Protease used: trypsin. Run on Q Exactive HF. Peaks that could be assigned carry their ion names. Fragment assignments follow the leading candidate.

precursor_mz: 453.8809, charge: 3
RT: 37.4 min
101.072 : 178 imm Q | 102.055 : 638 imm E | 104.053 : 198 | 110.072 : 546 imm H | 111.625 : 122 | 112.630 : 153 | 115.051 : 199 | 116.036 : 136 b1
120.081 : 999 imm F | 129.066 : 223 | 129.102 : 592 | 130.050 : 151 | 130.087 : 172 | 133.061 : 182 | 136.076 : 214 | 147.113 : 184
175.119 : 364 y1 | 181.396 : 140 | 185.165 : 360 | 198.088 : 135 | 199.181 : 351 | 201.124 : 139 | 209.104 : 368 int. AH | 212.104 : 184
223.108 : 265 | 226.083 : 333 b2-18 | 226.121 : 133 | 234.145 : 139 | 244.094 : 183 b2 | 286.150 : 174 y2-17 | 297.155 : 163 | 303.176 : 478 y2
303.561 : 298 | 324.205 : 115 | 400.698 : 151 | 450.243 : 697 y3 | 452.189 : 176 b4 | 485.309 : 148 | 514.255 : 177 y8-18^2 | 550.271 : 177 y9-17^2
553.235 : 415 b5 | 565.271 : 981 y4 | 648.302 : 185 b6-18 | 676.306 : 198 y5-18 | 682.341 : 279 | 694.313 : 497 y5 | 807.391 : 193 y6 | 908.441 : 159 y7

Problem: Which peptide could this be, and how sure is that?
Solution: [Formyl]-SQAHTLEDFQR
Estimated confidence: highly likely, 90%

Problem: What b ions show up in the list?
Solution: b1, b2, b4 and b5.

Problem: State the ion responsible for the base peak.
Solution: m/z 120.081 represents imm F, namely the immonium ion of phenylalanine.